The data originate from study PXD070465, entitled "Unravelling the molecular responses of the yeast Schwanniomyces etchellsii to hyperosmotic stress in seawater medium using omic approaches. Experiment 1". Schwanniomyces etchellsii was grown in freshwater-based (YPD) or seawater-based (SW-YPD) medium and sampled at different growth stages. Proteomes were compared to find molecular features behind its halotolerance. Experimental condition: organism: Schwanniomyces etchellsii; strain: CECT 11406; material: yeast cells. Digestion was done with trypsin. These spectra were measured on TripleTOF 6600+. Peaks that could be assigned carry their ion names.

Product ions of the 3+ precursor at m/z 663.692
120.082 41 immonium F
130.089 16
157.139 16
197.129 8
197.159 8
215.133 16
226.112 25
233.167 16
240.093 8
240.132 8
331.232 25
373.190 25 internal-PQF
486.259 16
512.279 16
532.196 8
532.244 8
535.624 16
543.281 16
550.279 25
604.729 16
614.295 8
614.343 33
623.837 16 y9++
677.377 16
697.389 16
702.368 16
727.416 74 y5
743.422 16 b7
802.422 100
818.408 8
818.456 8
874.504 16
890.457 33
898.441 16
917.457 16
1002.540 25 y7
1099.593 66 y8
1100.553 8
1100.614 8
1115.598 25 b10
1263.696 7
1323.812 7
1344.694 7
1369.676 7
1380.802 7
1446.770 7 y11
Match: LGPQFSLFPQFIYYLR - 90%
Chemical formula: C100H141N21O22 | Theoretical neutral mass: 1988.0560 Da | Matched intensity: 33% | Backbone bonds with an ion: 6 of 15 | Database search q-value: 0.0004